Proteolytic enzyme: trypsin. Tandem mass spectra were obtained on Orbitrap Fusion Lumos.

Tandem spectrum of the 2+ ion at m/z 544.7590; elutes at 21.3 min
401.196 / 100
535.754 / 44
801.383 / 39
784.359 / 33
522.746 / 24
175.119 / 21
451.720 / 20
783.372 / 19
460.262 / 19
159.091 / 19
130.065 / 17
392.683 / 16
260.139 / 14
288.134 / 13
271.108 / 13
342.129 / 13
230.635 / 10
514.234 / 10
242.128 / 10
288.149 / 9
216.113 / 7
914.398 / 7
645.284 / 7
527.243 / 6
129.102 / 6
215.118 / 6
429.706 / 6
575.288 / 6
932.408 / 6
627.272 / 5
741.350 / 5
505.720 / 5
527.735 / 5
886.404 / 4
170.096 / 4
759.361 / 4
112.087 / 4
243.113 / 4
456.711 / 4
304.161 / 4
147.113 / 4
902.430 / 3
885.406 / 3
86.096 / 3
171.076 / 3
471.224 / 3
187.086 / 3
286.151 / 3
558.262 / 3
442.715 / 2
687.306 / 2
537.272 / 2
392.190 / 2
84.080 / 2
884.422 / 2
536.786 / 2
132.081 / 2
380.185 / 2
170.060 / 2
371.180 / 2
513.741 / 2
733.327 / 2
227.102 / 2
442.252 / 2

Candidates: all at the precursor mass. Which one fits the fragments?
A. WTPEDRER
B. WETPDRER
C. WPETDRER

Answer: A, WTPEDRER. Matches among the b and y ions: 12 for A, 9 for B and 9 for C.

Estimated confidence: firm
Fragment annotation: imm. R-NH3 at 112.087 | imm. W at 159.091 | y1 at 175.119 | internal-PE at 227.102 | a2 at 260.139 | y2-H2O at 286.151 | b2 at 288.134 | y4++ at 288.149 | y2 at 304.161 | internal-PED at 342.129 | y6-H2O++ at 392.190 | y6-NH3++ at 392.683 | y6++ at 401.196 | y3-H2O at 442.252 | y7-H2O++ at 442.715 | y7++ at 451.720 | y3 at 460.262 | b4 at 514.234 | parent-H2O++ at 535.754 | y4-NH3 at 558.262 | y4 at 575.288 | internal-PEDRE at 627.272 | y5-NH3 at 687.306 | y6-H2O at 783.372 | y6-NH3 at 784.359 | y6 at 801.383 | y7-H2O at 884.422 | y7-NH3 at 885.406 | a7 at 886.404 | y7 at 902.430 | b7 at 914.398